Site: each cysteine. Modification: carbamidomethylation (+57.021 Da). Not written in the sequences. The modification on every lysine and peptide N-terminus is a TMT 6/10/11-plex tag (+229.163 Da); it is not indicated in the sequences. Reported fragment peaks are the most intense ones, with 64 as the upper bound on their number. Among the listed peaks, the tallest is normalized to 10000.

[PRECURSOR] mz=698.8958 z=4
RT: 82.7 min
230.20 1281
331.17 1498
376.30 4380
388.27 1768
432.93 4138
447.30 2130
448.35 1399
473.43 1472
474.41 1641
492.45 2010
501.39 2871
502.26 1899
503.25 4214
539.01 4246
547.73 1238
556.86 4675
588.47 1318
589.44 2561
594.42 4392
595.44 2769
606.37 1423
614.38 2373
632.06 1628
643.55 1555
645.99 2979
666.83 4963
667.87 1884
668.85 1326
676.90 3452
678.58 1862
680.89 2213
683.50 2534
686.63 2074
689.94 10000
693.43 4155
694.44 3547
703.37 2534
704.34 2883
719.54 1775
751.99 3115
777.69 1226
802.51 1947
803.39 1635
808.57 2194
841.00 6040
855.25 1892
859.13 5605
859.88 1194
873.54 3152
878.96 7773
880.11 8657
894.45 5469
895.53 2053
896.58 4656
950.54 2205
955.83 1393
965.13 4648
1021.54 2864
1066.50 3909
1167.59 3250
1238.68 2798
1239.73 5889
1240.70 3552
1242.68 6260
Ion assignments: 376.30 (y1+); 896.58 (y3+); 492.45 (y4++); 556.86 (y5++); 614.38 (y6++); 678.58 (y7++); 751.99 (y8++); 808.57 (y9++); 859.13 (y10++); 965.13 (y12++); 432.93 (b3++); 539.01 (b5++); 589.44 (b6++); 645.99 (b7++); 719.54 (b8++); 841.00 (b10++)
Sequence: KYNPDTLFQDESYKK (high, 99%)
Modified residues: only the fixed ones | Calculated mass: 2791.5568 Da | Cleavages seen: 10 of 14 | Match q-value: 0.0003 | Observed mass: 2791.554 Da

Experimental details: Sample source (organism): Homo sapiens. The enzyme used for digestion was trypsin. Setup: Orbitrap Fusion Lumos, CID. MS2 resolution: low (0.5 m/z tolerance).